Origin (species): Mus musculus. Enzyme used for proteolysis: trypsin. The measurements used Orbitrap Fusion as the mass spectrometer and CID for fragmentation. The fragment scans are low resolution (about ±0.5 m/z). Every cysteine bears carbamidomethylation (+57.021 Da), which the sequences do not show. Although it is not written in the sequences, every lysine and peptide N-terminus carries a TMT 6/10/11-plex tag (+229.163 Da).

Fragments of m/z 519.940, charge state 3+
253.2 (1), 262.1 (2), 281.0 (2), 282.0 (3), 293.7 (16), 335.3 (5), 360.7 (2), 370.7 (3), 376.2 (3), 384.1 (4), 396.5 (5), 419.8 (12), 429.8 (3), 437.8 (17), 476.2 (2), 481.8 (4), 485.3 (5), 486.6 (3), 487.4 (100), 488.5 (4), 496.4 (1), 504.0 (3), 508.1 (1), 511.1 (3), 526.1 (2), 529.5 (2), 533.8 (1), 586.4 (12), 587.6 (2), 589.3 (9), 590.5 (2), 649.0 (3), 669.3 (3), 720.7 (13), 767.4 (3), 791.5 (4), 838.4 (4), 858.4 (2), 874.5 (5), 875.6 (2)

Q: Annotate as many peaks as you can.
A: y2 = 262.1; y5 = 586.4; y5^2 = 293.7; y6 = 767.4; y7 = 838.4; y7^2 = 419.8; y8^2 = 485.3; b3 = 589.3; b4 = 720.7; b5 = 791.5; b5^2 = 396.5; b9^2 = 649.0; y6-H3PO4^2 = 335.3; y7-H3PO4^2 = 370.7; b6-H3PO4 = 874.5; b6-H3PO4^2 = 437.8; precursor-H3PO4^3 = 487.4; y5 13C = 587.6; b6-H3PO4 13C = 875.6

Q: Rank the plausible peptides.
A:
1. FVLMAT[Phospho]PNLSR (99%)

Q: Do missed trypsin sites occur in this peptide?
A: Zero.

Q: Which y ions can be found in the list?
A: y2, y5, y6, y7 and y8.